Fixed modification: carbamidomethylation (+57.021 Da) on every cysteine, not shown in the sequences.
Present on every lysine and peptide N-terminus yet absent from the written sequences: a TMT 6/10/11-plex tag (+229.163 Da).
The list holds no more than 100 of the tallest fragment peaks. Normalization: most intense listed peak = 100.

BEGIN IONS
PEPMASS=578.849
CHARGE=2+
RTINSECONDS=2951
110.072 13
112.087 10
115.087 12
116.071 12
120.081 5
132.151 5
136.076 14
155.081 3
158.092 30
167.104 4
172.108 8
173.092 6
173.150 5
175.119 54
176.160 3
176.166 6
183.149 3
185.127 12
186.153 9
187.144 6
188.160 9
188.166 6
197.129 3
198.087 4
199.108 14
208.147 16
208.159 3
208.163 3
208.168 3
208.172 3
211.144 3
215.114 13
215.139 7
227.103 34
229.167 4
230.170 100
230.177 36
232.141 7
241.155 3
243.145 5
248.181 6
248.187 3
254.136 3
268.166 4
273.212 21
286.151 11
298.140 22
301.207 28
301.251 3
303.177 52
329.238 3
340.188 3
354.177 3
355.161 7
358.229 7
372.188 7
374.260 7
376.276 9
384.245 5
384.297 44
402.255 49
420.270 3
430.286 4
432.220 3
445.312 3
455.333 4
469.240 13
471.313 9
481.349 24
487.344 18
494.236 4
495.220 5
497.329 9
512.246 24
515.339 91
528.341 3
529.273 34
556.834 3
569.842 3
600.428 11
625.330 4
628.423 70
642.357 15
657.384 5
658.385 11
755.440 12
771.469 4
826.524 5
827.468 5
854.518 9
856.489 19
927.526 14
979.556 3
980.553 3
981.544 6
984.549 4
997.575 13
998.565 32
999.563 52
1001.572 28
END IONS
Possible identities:
1. ATLLPEAGR | 99%
PTMs: only the fixed ones; Elemental formula: C48[13C]4H90N13[15N]O15; Theoretical neutral mass: 1155.6815 Da; Share of listed intensity explained: 60%; Bonds covered: 8 of 8; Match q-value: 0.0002; Protein: Proline-rich protein 15 (PRR15, Q8IV56); Location: 105-113; Neutral mass: 1155.683 Da; Residues whose order the peaks leave open: none
Annotated peaks: 112.087 immonium R-NH3, 158.092 y1-NH3, 175.119 y1, 183.149 internal-LP-CO, 187.144 internal-TL-CO, 197.129 internal-TL-H2O, 199.108 internal-PE-CO, 211.144 internal-LP, 215.114 y2-NH3, 215.139 internal-TL, 227.103 internal-PE, 230.170 tag ion, 232.141 y2, 273.212 a1, 286.151 y3-NH3, 298.140 internal-PEA, 301.207 b1, 303.177 y3, 340.188 internal-LPE, 355.161 internal-PEAG, 374.260 a2, 384.245 b2-H2O, 402.255 b2, 432.220 y4, 487.344 a3, 497.329 b3-H2O, 512.246 y5-NH3, 515.339 b3, 529.273 y5, 569.842 parent-H2O++, 600.428 a4, 625.330 y6-NH3, 628.423 b4, 642.357 y6, 755.440 y7, 826.524 a6, 854.518 b6, 856.489 y8

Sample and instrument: The sample was obtained from Homo sapiens. Sample details: run type: fraction series; material: cells; fraction: 4. The peptides come from proteins digested with trypsin. Mass spectrometer: Q Exactive HF. Fragmentation method: HCD.